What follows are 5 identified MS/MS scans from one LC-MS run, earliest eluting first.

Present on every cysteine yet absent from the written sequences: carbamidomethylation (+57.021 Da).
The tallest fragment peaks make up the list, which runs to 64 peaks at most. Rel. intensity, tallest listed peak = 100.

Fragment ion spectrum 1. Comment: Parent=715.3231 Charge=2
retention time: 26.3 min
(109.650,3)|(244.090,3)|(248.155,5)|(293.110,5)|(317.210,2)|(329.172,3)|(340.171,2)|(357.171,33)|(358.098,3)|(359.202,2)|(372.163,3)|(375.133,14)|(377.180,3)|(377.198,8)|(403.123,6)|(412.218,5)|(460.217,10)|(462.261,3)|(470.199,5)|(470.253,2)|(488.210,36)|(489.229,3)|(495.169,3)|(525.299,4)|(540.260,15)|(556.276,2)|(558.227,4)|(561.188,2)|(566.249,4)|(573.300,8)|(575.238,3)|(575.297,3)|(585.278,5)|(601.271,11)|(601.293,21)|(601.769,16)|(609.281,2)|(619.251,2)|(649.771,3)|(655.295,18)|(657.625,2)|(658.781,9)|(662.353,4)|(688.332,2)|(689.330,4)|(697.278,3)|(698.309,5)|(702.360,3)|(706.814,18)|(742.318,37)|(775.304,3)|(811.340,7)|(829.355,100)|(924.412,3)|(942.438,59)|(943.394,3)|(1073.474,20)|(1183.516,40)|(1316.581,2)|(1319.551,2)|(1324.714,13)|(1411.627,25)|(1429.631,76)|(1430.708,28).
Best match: IDQMLSSDYETK (confidence 99%)
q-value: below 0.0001
Precursor neutral mass: 1428.632 Da
Peak annotations:
244.090	internal DQ
248.155	y2
293.110	internal YE
357.171	b3
375.133	internal DQM
377.198	y3
460.217	a4
470.199	b4-H2O
488.210	b4
495.169	internal SDYE
540.260	y4
573.300	a5
601.271	y10++
601.293	b5
601.769	y10++ isotope
649.771	y11-H2O++
655.295	y5
658.781	y11++
688.332	b6
706.814	p-NH3++
742.318	y6
811.340	y7-H2O
829.355	y7
924.412	y8-H2O
942.438	y8
1073.474	y9
1183.516	y10-H2O
1316.581	y11
1429.631	p

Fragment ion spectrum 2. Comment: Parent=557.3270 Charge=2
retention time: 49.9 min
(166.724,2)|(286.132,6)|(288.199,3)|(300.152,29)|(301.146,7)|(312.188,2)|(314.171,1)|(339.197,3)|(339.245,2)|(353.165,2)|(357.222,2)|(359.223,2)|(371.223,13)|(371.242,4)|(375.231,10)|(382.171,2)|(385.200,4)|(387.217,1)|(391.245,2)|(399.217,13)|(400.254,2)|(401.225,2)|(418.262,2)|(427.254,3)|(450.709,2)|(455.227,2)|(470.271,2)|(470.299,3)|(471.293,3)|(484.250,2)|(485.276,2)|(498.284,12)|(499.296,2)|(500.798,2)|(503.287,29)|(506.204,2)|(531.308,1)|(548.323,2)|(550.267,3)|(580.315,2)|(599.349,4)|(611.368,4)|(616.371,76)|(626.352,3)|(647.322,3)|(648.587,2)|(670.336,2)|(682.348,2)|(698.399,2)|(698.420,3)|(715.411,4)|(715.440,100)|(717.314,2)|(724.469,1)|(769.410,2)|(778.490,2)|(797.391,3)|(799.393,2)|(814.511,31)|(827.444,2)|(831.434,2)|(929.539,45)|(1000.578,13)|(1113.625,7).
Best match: LADVVLQSLR (confidence 99%)
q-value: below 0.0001
Precursor neutral mass: 1112.639 Da
Peak annotations:
288.199	y2
300.152	b3
357.222	y3-H2O
371.223	a4
375.231	y3
399.217	b4
485.276	y4-H2O
498.284	b5
500.798	y9++
503.287	y4
548.323	p-H2O++
599.349	y5-NH3
611.368	b6
616.371	y5
698.420	y6-NH3
715.440	y6
814.511	y7
929.539	y8
1000.578	y9

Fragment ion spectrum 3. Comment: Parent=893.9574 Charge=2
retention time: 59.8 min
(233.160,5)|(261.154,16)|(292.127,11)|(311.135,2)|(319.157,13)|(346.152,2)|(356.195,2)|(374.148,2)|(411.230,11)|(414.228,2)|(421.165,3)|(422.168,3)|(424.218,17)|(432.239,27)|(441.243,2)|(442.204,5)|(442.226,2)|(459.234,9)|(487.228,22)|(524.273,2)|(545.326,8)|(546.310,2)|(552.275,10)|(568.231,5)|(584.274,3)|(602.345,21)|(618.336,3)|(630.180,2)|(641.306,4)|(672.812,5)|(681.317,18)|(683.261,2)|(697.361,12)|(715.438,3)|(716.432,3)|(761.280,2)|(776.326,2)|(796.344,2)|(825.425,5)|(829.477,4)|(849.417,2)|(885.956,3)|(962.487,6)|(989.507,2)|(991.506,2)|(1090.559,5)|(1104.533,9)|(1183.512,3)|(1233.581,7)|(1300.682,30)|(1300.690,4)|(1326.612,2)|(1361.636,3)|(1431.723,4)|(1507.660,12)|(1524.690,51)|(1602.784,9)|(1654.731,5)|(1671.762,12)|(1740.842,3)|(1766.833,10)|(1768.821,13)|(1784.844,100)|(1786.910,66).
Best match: ALGGGMPIGAICATAEVAK (confidence 90%)
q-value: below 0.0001
Precursor neutral mass: 1785.900 Da
Peak annotations:
356.195	b5
459.234	a6
487.228	b6
584.274	b7
618.336	y6
697.361	b8
825.425	b10
849.417	y8
962.487	y9
1090.559	y11
1300.690	y13
1431.723	y14
1602.784	y17
1786.910	p
Probable co-eluting peptide: IFYQEDCNLGLLDGK (2+, m/z 892.92): y3 319.157, b3 424.218, y4 432.239, y5 545.326, b4 552.275, y6 602.345, b5 681.317, b6 796.344, y8 829.477, y9 989.507, y10 1104.533, y13 1524.690, y14 1671.762

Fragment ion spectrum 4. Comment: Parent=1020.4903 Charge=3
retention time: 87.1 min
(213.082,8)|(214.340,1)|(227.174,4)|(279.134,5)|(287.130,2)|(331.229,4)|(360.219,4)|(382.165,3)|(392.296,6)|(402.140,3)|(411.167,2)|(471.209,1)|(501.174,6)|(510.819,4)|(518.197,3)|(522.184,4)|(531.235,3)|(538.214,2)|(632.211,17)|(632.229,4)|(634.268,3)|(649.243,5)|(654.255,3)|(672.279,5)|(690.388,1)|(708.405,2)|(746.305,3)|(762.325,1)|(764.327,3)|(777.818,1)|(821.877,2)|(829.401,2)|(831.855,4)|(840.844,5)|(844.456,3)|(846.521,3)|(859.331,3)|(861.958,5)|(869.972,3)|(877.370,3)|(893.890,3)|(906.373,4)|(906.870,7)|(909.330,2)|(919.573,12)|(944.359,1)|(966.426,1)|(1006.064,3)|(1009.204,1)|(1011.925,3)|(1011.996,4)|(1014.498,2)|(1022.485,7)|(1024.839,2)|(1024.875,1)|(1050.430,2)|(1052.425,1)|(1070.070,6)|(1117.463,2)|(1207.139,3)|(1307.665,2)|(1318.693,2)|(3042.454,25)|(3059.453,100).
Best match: QTGCAMLCESSVQEVMDLTPVAHLAAIK (confidence 90%)
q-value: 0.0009
Precursor neutral mass: 3058.449 Da
Peak annotations:
287.130	b3
331.229	y3
501.174	b5-NH3
510.819	y10++
518.197	b5
632.211	b6-NH3
649.243	b6
690.388	y13++
762.325	b7
919.573	y9
1014.498	p-H2O+++
3059.453	p

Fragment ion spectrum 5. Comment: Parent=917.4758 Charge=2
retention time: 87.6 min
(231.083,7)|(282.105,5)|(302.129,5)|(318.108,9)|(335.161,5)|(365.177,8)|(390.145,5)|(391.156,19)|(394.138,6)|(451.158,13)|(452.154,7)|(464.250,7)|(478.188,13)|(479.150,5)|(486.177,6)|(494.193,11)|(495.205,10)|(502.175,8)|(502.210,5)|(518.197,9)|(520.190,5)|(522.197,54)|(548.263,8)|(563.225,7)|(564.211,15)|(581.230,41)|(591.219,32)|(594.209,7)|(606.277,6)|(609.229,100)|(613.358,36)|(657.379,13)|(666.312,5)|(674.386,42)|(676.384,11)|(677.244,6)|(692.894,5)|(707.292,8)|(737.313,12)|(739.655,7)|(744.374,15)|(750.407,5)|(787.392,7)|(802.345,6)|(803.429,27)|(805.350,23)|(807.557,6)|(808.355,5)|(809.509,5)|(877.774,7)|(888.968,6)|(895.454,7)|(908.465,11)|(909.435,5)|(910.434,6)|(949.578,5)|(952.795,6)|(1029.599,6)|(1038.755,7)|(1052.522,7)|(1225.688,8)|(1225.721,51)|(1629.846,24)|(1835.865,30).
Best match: GFMDASPVLLEPIVSMK (confidence 99%)
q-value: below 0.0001
Precursor neutral mass: 1832.937 Da
Peak annotations:
318.108	internal MDA
394.138	internal FMD
451.158	b4
464.250	y4
522.197	b5
591.219	b6-H2O
609.229	b6
613.358	y11++
674.386	y6
803.429	y7
805.350	b8
888.968	y16++
908.465	p-H2O++
1029.599	y9
1225.721	y11
1629.846	y15

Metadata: The digestion used trypsin.